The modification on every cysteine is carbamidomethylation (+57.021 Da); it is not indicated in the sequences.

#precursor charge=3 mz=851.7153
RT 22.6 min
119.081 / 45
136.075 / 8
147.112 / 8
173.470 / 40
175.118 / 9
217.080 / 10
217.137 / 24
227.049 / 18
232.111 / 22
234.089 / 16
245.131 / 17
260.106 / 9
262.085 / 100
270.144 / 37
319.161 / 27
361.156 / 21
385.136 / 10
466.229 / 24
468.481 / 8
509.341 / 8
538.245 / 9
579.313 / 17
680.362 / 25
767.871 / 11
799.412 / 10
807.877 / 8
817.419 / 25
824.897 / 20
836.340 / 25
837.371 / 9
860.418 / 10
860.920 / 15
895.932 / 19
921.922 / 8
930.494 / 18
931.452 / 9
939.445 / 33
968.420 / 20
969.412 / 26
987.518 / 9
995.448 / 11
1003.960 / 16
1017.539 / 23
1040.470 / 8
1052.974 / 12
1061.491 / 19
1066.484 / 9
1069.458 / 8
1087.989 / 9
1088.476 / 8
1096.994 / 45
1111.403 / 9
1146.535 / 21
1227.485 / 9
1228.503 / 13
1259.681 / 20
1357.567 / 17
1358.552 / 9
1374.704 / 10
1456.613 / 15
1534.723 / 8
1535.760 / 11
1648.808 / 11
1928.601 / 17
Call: TCVADESAANCDK(gg)SLHTLFGDK
Confidence in the match: 0.99
Mods: a diglycine remnant of ubiquitin on K13 | Calculated monoisotopic mass: 2552.1272 Da | Bond coverage: 19 of 21 | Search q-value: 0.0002 | Organism: Mus musculus
Peak labels: y1+ at 147.112, y3+ at 319.161, y4+ at 466.229, y5+ at 579.313, y6+ at 680.362, y7+ at 817.419, y8+ at 930.494, y9+ at 1017.539, y10+ at 1259.681, y11+ at 1374.704, y12+ at 1534.723, y12++ at 767.871, y13++ at 824.897, y14++ at 860.418, y15++ at 895.932, y16++ at 939.445, y17++ at 1003.960, y18++ at 1061.491, y19++ at 1096.994, y20++ at 1146.535, b2+ at 262.085, b3+ at 361.156, y7-H2O+ at 799.412, y17-NH3++ at 995.448, y18-NH3++ at 1052.974, y19-H2O++ at 1087.989, y19-NH3++ at 1088.476, a2+ at 234.089, internal ES at 217.080, internal CV-CO at 232.111, internal CV at 260.106, y14++ iso1 at 860.920

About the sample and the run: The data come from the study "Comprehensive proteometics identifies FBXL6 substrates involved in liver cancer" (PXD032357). The biological material was derived from Mus musculus. Conditions of this sample: material: liver tissue; health: hepatocellular carcinoma. Protease used: trypsin. Instrument: Orbitrap Fusion (fragmentation by HCD).